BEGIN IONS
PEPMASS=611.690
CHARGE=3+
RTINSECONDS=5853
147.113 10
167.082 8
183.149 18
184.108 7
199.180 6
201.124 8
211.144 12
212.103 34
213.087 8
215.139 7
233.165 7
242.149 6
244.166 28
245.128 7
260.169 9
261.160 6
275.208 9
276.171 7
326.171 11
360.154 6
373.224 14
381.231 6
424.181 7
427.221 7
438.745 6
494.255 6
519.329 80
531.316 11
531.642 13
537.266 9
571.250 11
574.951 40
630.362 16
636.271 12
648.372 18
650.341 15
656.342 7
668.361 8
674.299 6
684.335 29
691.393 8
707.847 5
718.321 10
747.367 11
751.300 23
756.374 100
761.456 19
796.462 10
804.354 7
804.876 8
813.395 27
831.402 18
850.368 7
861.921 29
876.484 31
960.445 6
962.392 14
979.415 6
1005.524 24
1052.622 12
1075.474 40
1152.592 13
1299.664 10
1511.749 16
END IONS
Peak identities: y2 244.166 | b7-H2O 650.341 | y8 1052.622 | y13^2 796.462 | y1 147.113 | b7 668.361 | y11^2 691.393 | b3 242.149
Interpretation: GALPLDTITFYK(cam)VIPK, probability 35%; else something unlisted, probability 65%
Observed mass: 1832.048 Da

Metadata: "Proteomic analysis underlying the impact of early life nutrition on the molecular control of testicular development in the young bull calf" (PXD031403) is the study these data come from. The specimen is from Bos taurus. Sample details: material: testes parenchyma. The digestion used trypsin. Acquired on Q Exactive with HCD.